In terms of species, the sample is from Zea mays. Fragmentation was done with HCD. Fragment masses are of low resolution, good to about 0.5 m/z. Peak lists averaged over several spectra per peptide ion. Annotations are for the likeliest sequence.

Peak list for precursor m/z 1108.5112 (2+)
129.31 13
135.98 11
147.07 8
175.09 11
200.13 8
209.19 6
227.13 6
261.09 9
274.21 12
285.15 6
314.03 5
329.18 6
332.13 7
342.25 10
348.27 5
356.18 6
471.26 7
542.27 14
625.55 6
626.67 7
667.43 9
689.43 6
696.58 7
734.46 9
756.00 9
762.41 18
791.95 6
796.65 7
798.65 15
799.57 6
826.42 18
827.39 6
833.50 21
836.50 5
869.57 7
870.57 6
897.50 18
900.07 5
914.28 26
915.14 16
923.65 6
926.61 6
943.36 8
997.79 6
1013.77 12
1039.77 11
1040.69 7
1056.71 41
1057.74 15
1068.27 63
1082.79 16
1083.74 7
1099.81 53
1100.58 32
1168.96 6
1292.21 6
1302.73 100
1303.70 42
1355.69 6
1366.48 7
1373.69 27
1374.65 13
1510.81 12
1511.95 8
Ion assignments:
y1 +R	175.09
y2 +V	274.21
y5 +TYE	667.43
y7 +FE	943.36
y10 +PVY	1302.73
y11 +A	1373.69
y12 +H	1510.81
y12²⁺	756.00
b8	914.28
y11-H2O	1355.69
b3-NH3	342.25
b4-NH3	471.26
b5-NH3	542.27
b7-NH3	826.42
b8-NH3	897.50
a2	200.13
parent-H2O²⁺	1099.81
imm. Y	135.98
b7-NH3 13C	827.39
b8 13C	915.14
y10 13C	1303.70
y11 13C	1374.65
y12 13C	1511.95
Best candidate: QVMEAM[Oxidation]HAPVYFETYEVR (90%)
Share of listed intensity explained: 50%
Residues whose order the peaks leave open: Q1-M6, P9-Y11, F12-E13, T14-E16